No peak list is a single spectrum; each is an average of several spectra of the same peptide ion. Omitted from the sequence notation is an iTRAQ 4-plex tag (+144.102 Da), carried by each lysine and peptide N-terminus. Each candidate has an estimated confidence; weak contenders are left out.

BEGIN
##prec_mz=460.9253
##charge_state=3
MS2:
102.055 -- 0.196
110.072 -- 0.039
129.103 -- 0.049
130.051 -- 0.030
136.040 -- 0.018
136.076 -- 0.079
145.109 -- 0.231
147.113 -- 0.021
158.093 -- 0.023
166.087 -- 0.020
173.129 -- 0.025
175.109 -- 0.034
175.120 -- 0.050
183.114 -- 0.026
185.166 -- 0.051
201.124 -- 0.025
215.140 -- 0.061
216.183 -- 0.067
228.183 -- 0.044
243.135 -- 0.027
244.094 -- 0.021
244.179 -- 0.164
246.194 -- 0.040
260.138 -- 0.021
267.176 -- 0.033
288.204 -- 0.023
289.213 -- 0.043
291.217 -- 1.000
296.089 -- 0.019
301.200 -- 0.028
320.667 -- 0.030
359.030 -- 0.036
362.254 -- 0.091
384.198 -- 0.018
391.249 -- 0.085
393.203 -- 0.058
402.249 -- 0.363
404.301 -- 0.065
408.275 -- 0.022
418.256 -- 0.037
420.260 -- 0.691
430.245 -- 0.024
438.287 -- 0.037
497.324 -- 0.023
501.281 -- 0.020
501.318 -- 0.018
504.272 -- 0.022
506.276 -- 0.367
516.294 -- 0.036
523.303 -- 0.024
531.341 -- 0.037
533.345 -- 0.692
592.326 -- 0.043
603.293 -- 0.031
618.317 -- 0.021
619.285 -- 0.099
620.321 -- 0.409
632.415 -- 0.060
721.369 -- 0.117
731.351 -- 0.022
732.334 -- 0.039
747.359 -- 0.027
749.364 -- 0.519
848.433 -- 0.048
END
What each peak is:
291.22  y1
420.26  y2
533.35  y3
267.18  y3(2+)
632.42  y4
244.18  b1
391.25  b2
506.28  b3
620.32  b4
749.36  b5
848.43  b6
402.25  y2-H2O
603.29  b4-NH3
731.35  b5-H2O
732.33  b5-NH3
216.18  a1
592.33  a4
721.37  a5
215.14  int(IE-CO)
243.14  int(IE)
244.09  int(NE)
102.06  imm. E
145.11  cleaved tag
Sequences that fit:
- VFDNEVIEK: 99%
Modified residues: only the fixed ones; Theoretical neutral mass: 1379.7540 Da; Protein: Inositol-3-phosphate synthase 1 (INO1, Q8I3Y8); Position in protein: 178-186; Order not fixed by the main ion series: none

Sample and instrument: Sample source (organism): Plasmodium falciparum. Frag. method: HCD.